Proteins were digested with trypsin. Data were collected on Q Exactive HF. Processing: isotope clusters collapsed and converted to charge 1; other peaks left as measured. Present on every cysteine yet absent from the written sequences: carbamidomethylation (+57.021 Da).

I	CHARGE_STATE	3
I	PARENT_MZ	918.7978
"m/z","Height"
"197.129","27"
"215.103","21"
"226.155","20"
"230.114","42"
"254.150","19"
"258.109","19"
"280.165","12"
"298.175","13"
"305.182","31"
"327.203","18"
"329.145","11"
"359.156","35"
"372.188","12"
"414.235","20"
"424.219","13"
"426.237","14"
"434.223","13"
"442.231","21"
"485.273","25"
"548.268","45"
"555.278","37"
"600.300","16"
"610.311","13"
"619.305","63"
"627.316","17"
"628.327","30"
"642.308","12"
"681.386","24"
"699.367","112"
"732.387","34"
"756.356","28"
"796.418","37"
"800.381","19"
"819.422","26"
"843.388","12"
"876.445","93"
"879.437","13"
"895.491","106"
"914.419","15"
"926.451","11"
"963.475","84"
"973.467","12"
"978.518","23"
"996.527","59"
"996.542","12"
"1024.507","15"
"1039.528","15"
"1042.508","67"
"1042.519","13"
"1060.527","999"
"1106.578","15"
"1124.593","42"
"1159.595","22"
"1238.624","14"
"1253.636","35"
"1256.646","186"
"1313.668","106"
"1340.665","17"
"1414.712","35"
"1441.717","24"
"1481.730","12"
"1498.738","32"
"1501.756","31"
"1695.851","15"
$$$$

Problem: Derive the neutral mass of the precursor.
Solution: Taking the proton mass 1.00728 off the m/z and then multiplying by 3 gives 2753.372 Da.

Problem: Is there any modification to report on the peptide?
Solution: No, there is none to report.

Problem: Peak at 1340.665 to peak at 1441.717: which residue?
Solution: The gap amounts to 101.052; the matching residue is threonine (T) at residue mass 101.048.

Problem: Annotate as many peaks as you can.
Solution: 197.129 -> int. PV, 215.103 -> b2, 230.114 -> int. TQ, 254.150 -> int. GPV, 258.109 -> int. QE, 280.165 -> int. PVT-H2O, 298.175 -> int. PVT, 305.182 -> y3, 329.145 -> int. PSGS, 359.156 -> int. TQE, 372.188 -> int. GKDA, 414.235 -> int. DLGK, 426.237 -> int. PVTQ, 434.223 -> y4, 442.231 -> int. PSGSL, 548.268 -> y5, 555.278 -> int. PVTQE, 619.305 -> y6, 627.316 -> b12^2+, 628.327 -> b6, 642.308 -> int. PVTQES, 699.367 -> b7, 732.387 -> y7, 796.418 -> b8, 819.422 -> y8, 876.445 -> y9, 895.491 -> b9, 963.475 -> y10, 978.518 -> b10-H2O, 996.542 -> b10, 1042.519 -> y11-H2O, 1060.527 -> y11, 1106.578 -> b11-H2O, 1124.593 -> b11, 1159.595 -> y12, 1253.636 -> b12, 1256.646 -> y13, 1313.668 -> y14, 1340.665 -> b13, 1414.712 -> y15, 1441.717 -> b14, 1498.738 -> b15, 1501.756 -> y16

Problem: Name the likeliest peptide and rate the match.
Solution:
  VDLGKDAPVTQESTGPVPSGSLANESAK (99%)

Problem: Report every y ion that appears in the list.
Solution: y3, y4, y5, y6, y7, y8, y9, y10, y11, y12, y13, y14, y15 and y16.

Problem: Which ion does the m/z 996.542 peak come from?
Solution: m/z 996.542: b10, the first 10 residues (VDLGKDAPVT), charge 1+.